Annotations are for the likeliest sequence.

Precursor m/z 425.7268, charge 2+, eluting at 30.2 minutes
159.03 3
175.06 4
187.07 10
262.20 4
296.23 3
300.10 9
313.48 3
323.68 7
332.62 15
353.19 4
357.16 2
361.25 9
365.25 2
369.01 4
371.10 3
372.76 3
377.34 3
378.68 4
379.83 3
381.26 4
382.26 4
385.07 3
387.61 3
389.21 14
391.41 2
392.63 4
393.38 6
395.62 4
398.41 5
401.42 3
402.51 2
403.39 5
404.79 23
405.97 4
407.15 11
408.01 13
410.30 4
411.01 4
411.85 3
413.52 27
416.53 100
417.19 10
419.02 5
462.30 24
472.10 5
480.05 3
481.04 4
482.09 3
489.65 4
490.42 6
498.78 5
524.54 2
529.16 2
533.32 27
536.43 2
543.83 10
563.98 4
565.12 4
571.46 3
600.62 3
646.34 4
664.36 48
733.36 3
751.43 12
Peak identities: 175.06 -> y1+ | 262.20 -> y2+ | 361.25 -> y3+ | 462.30 -> y4+ | 533.32 -> y5+ | 664.36 -> y6+ | 332.62 -> y6++ | 751.43 -> y7+ | 187.07 -> b2+ | 389.21 -> b4+ | 646.34 -> y6-H2O+ | 733.36 -> y7-H2O+ | 300.10 -> b3-H2O+ | 371.10 -> b4-H2O+ | 416.53 -> precursor-H2O++
Suggested sequence: VSMATVSR
How sure: 99%
Mods: none | Monoisotopic mass: 849.4378 Da | Bond coverage: 7 of 7 | Protein match: Catabolite control protein A (ccpA, P67655) | Taxon: Staphylococcus aureus | Stretches of unproven order: none

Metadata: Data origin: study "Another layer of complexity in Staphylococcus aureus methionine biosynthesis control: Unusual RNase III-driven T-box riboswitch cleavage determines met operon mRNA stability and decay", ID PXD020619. The sample was sourced from Staphylococcus aureus subsp. aureus str. Newman. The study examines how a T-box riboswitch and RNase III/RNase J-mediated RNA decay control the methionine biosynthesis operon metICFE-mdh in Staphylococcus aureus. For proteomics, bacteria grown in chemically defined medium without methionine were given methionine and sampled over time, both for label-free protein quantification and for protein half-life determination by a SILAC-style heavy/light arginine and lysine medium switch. The protease used was trypsin. For these spectra the fragmentation method was CID. MS2 resolution: low (0.5 m/z tolerance).